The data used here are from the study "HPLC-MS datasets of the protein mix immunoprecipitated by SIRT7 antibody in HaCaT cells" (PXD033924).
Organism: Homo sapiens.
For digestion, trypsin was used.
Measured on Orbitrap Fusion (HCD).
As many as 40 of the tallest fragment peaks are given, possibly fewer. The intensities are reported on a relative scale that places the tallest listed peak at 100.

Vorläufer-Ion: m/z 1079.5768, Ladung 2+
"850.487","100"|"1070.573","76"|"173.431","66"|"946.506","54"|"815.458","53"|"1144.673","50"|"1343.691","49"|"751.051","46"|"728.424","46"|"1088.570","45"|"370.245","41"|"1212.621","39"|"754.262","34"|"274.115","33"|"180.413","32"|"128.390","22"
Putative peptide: KGAILSEEELAAMSPTAAAVAK
ID confidence: 60%
Runners-up: -
Assigned peaks: b10 = 1070.57; y10 = 946.51; y9 = 815.46; b13 = 1343.69; y8 = 728.42; y12 = 1088.57; b4 = 370.25